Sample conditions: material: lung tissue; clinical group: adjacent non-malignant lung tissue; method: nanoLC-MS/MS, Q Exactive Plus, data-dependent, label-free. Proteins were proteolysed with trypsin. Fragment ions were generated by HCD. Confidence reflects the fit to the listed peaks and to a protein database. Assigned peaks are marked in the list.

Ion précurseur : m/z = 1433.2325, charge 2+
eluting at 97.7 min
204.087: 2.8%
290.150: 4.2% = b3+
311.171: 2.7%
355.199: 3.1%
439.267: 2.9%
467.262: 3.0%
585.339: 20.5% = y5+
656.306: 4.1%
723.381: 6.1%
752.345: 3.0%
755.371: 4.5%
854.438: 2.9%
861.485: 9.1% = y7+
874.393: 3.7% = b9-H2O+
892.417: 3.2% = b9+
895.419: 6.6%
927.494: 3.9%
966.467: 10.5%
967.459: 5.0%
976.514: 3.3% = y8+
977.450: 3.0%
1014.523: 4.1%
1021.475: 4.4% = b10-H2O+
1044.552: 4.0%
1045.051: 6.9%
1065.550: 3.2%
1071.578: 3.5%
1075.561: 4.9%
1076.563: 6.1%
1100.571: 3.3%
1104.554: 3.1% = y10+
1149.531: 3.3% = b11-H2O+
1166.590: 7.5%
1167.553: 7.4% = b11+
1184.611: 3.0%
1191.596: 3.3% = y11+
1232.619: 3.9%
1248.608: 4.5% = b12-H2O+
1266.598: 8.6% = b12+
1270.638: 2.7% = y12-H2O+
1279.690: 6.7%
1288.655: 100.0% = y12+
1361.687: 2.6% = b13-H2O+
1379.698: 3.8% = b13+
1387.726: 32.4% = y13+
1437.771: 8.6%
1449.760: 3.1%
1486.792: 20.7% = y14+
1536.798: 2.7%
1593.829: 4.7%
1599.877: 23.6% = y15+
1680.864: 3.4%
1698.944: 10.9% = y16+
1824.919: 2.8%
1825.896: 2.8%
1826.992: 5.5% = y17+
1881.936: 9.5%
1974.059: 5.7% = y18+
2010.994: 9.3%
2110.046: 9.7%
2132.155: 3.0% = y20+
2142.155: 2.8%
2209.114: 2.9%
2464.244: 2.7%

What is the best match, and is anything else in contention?
AFAIDDTGTFQVIVVPSGADYIPALER (99%)

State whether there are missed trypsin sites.
No.